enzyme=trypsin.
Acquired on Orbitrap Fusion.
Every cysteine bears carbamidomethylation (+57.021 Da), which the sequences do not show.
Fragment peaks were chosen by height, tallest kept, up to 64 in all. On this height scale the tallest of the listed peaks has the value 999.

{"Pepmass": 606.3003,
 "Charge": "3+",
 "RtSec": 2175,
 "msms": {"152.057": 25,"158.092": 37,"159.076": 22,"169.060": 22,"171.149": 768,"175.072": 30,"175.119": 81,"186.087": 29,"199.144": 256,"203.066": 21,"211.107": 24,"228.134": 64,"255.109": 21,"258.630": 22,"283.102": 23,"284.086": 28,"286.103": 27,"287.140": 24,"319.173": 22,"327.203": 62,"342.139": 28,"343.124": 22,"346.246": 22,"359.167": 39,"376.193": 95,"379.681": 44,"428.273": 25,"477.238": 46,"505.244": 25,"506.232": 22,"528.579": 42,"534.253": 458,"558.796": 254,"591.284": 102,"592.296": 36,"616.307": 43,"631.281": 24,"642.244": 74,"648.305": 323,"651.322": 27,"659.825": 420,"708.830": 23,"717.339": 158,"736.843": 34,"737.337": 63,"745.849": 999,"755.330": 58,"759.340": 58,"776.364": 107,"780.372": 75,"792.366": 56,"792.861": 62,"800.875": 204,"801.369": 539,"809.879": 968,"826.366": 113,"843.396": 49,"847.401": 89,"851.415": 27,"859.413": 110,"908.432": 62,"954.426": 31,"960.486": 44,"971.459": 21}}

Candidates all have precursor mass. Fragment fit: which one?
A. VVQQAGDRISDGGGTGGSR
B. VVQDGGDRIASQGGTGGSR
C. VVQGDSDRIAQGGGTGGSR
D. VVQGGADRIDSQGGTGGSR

The answer is C.

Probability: 99%
Assignments: 745.85: y16++ | 809.88: y17++ | 171.15: a2 | 801.37: y17-NH3++ | 659.83: y14++ | 648.31: y8 | 199.14: b2 | 558.80: y12++ | 800.88: y17-H2O++ | 717.34: y15++ | 859.41: y18++ | 776.36: y9 | 591.28: y7 | 376.19: y4 | 847.40: y10 | 175.12: y1 | 228.13: internal VQ | 737.34: y16-NH3++ | 327.20: b3 | 759.34: y9-NH3 | 477.24: y5 | 960.49: y11 | 379.68: y9-H2O++ | 616.31: y13++ | 359.17: y4-NH3 | 158.09: y1-NH3 | 736.84: y16-H2O++ | 175.07: internal DS-CO | 186.09: internal QG | 287.14: y7-H2O++ | 631.28: y8-NH3 | 708.83: y15-NH3++ | 258.63: y6-H2O++ | 319.17: y3 | 159.08: internal GT | 203.07: internal DS